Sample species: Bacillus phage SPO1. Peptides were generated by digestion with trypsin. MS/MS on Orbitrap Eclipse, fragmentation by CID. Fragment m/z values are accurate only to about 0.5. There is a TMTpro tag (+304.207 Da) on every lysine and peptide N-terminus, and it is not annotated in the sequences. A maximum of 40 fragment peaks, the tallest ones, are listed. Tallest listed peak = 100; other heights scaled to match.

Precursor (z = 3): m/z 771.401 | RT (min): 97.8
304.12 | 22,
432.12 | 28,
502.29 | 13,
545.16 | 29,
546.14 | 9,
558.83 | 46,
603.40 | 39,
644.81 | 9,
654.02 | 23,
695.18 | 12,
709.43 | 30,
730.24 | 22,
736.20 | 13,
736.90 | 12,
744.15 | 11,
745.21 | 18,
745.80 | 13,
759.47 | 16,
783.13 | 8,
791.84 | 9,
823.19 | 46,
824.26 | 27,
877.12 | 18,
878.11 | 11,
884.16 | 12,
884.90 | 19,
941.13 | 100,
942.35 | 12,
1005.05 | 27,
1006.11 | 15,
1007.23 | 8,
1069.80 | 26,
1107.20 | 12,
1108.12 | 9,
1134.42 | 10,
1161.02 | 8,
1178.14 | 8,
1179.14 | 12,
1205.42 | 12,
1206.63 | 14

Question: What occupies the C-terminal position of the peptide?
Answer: R (arginine).

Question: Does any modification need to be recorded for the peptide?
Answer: Yes, this peptide carries oxidation on M12.

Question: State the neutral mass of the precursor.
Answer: Taking the proton mass 1.00728 off the m/z and then multiplying by 3 gives 2311.181 Da.

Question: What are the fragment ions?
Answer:
  304.12 y2 +ER
  432.12 y3 +Q
  545.16 y4 +L
  730.24 y6 +GQ
  877.12 y7 +M[Oxidation]
  1107.20 y9 +TE
  1178.14 y10 +A
  745.21 y13²⁺ +PTL
  695.18 b4
  823.19 b5 +Q
  1134.42 b8 +PTL
  1205.42 b9 +A
  603.40 b9²⁺
  654.02 b10²⁺ +T
  791.84 b12²⁺ +EM[Oxidation]
  884.16 b14²⁺ +GQ
  941.13 b15²⁺ +L
  1005.05 b16²⁺ +Q
  1069.80 b17²⁺ +E
  736.20 y13-H2O²⁺
  644.81 b10-H2O²⁺
  709.43 b11-H2O²⁺
  546.14 y4 iso1
  824.26 b5 iso1
  878.11 y7 iso1
  1108.12 y9 iso1

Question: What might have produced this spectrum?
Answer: AVGYQPTLATEM[Oxidation]GQLQER
Posterior probability: 0.99